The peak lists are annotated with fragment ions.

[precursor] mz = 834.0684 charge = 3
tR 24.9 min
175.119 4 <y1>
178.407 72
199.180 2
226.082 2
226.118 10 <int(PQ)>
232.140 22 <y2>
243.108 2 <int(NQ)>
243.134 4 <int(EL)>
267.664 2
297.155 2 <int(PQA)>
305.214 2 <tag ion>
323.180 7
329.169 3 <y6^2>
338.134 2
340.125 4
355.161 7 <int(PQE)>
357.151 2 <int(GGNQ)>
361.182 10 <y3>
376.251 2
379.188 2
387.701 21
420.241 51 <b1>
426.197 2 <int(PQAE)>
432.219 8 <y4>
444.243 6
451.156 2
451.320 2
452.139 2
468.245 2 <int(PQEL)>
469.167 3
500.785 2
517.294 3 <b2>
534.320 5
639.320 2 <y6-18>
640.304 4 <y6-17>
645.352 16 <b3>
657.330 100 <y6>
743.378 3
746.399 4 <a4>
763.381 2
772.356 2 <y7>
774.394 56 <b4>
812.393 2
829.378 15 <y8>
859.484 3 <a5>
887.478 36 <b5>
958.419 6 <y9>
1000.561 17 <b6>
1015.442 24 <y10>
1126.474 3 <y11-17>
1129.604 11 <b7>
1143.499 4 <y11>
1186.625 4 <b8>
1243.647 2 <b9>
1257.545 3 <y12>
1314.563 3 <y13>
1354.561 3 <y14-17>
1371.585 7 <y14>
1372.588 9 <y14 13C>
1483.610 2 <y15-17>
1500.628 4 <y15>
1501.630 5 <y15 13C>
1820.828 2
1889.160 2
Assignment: (tmtpro)-DPQELLEGGNQGEGDPQAEGR
ID confidence: almost certain
Molecular formula: C96[13C]7H163N29[15N]2O41
Calculated mass: 2499.1798 Da
Intensity explained: 76%
Cleavages seen: 19 of 20
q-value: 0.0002
From protein: Protein phosphatase 1F (PPM1F, P49593)
Observed mass: 2499.183 Da
Stretches of unproven order: P16-Q17

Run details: Source species: Homo sapiens. The proteins underwent trypsin digestion. MS/MS on Orbitrap Fusion Lumos, fragmentation by HCD.